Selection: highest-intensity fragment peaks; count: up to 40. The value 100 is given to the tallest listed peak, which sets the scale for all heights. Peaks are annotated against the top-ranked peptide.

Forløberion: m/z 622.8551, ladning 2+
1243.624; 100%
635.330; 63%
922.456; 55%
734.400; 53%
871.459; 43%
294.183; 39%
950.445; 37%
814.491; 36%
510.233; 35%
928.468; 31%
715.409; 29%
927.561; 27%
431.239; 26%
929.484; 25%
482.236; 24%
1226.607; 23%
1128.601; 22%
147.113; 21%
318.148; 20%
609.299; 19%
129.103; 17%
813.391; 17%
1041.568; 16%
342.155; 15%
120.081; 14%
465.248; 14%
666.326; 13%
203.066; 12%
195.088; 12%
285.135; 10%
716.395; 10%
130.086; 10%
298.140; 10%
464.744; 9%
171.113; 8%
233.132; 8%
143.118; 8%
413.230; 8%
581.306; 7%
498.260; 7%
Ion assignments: 147.113 -> y1 | 715.409 -> y7 | 927.561 -> y9 | 171.113 -> b2 | 318.148 -> b3 | 129.103 -> y1-H2O | 130.086 -> y1-NH3 | 1128.601 -> y11-NH3 | 143.118 -> a2
Ranked matches:
- VAM(ox)LVNAVNVAK [90%]
Molecular formula: C54H97N15O16S; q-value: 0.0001; Protein match: rRNA biogenesis protein RRP5 (LOC113504910, A0A7E5WR43); Taxon: Trichoplusia ni; Order not fixed by the main ion series: V1-A2, L4-V5, N6-A11

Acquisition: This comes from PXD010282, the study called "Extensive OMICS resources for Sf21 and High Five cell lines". Species listed for the study: Spodoptera frugiperda and Trichoplusia ni. The proteins underwent trypsin digestion. These are deconvoluted peaks, so an ion of higher charge, the precursor included, can appear at its 1+ m/z.